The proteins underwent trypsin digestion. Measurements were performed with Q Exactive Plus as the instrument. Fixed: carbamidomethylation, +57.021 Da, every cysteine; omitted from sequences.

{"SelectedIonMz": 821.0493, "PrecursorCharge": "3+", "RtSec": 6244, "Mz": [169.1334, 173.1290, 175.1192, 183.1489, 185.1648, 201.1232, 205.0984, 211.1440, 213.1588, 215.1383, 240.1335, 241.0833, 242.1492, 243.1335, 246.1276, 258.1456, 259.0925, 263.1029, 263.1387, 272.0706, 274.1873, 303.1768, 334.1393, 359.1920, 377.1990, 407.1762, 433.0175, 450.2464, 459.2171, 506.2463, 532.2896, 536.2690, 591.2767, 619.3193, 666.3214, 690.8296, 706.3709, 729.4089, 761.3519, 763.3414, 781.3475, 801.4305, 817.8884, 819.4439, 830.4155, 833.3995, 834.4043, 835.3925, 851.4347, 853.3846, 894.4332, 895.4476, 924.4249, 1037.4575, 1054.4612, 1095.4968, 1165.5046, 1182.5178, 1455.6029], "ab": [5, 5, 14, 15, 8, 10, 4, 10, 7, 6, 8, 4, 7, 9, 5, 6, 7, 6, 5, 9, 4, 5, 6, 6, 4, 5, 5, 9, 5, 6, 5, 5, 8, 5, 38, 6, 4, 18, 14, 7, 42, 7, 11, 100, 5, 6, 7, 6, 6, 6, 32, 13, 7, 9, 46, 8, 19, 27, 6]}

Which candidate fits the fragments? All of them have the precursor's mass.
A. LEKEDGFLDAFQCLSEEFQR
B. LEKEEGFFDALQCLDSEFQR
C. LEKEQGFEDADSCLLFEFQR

Answer: B

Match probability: 99%
Peak annotations:
1054.4612	y8
781.3475	y6
666.3214	y5
894.4332	y7
1182.5178	y9
1165.5046	y9-NH3
175.1192	y1
243.1335	b2
450.2464	y3
1095.4968	b9
240.1335	int(EK-H2O)
763.3414	y6-H2O
242.1492	int(LQ)
259.0925	int(EE)
215.1383	a2
263.1029	int(FD)
258.1456	int(EK)
334.1393	int(EGF)
833.3995	b7
303.1768	y2
205.0984	int(GF)
241.0833	int(EE-H2O)